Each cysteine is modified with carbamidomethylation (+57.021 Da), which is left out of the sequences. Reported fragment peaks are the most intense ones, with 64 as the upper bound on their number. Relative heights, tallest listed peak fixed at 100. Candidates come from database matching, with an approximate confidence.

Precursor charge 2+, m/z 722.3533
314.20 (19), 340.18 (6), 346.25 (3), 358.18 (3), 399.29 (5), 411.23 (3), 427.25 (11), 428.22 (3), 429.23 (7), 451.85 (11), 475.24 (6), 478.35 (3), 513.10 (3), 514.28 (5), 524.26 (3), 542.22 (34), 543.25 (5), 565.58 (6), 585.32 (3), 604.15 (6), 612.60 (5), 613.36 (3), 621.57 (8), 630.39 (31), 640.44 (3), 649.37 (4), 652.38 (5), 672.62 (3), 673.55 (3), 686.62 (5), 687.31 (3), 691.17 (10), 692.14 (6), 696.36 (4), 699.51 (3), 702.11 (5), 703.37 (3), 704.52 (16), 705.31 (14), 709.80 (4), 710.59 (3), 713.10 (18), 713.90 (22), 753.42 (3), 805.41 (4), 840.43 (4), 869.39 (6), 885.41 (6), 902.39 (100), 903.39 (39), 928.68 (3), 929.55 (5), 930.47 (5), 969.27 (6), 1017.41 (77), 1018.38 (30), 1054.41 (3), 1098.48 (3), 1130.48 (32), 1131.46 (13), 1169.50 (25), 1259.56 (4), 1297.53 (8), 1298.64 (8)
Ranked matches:
  ALEIDPNSEEAQK	0.99
Mods: none; Chemical formula: C60H98N16O25; Error: +2.2 ppm; Intensity explained: 74%; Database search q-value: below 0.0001; Observed mass: 1442.692 Da; Order not shown by the fragments: A1-L2
Interpreted peaks:
* 475.24 = y4
* 604.15 = y5 +E
* 691.17 = y6 +S
* 805.41 = y7 +N
* 902.39 = y8 +P
* 451.85 = y8²⁺
* 1017.41 = y9 +D
* 1130.48 = y10 +I
* 1259.56 = y11 +E
* 630.39 = y11²⁺
* 314.20 = b3 +ALE
* 427.25 = b4 +I
* 542.22 = b5 +D
* 753.42 = b7 +PN
* 840.43 = b8 +S
* 1098.48 = b10 +EE
* 1169.50 = b11 +A
* 1297.53 = b12 +Q
* 885.41 = y8-NH3
* 524.26 = b5-H2O
* 399.29 = a4
* 514.28 = a5
* 713.10 = p-H2O²⁺
* 428.22 = b4 iso1
* 543.25 = b5 iso1
* 692.14 = y6 iso1
* 903.39 = y8 iso1
* 1018.38 = y9 iso1
* 1131.46 = y10 iso1
* 1298.64 = b12 iso1

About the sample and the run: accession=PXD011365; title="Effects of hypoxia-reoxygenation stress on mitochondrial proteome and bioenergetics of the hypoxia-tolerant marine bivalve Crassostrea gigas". The material is from Magallana gigas. Sample conditions: material: gill mitochondria; extract: phosphoprotein-enriched mitochondrial proteins. Digestion of the proteins employed trypsin. Low-resolution MS/MS; allow 0.5 m/z on fragment masses.